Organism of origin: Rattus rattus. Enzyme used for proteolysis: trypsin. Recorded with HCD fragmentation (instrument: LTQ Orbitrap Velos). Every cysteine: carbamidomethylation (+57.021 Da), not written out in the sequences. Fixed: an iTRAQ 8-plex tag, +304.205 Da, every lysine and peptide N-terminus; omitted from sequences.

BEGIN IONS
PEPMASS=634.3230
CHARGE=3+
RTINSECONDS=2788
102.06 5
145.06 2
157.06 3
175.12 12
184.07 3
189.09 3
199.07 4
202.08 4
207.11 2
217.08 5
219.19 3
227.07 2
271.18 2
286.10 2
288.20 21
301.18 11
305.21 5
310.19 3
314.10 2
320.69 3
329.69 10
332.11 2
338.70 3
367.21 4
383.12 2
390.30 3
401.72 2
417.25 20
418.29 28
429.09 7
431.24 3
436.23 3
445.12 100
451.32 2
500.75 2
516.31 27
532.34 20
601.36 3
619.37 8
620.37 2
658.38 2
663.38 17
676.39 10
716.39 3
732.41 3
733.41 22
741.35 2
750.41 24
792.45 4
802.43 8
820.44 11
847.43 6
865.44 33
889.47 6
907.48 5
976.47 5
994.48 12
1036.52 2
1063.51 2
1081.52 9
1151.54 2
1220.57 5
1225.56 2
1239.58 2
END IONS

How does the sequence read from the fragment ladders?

The precursor ion at m/z 634.3230 carries charge 3+, so its neutral mass is 1899.947 Da.

From a start of water plus a proton (19.018), the y ions read from the C-terminal end:
y1 175.12: +156.10 = R
y2 288.20: +113.08 = L/I
y3 417.25: +129.05 = E
y4 516.31: +99.06 = V
y5 663.38: +147.07 = F
y6 750.41: +87.03 = S
y7 865.44: +115.03 = D
y8 994.48: +129.04 = E
y9 1081.52: +87.04 = S
y11 1225.56: +144.04 = a gap consistent with G + S
Subtract the last y ion from the whole peptide (MH+): 675.39 = unidentified residues

b ladder from the N-terminus, baseline proton = 1.007:
b1 418.29: +417.28 = L/I with the terminal +304.21
b2 532.34: +114.05 = N
b3 619.37: +87.03 = S
b4 676.39: +57.02 = G
b5 733.41: +57.02 = G
b6 820.44: +87.03 = S
b7 907.48: +87.04 = S
b8 1036.52: +129.04 = E
b9 1151.54: +115.02 = D

With a calculated mass of 1899.948 Da, LNSGGSSEDSFVEIR is the matched peptide. The mass differences alone cannot distinguish L from I.

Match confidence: 0.99
Fragment ions: y1 (175.12), y2 (288.20), y3 (417.25), y4 (516.31), y5 (663.38), y6 (750.41), y7 (865.44), y8 (994.48), y9 (1081.52), y11 (1225.56), b1 (418.29), b2 (532.34), b3 (619.37), b4 (676.39), b5 (733.41), b6 (820.44), b7 (907.48), b8 (1036.52), b9 (1151.54), y2-NH3 (271.18), y6-H2O (732.41), y7-H2O (847.43), y8-H2O (976.47), y9-H2O (1063.51), b3-H2O (601.36), b4-H2O (658.38), b5-NH3 (716.39), b6-H2O (802.43), b7-H2O (889.47), b10-H2O (1220.57), a1 (390.30), a6 (792.45), int. SG (145.06), int. NS-H2O (184.07), int. SE-CO (189.09), int. SE-H2O (199.07), int. NS (202.08), int. SE (217.08), int. SED-H2O (314.10), int. SED (332.11), E immonium (102.06), whole tag (305.21), b3 13C (620.37)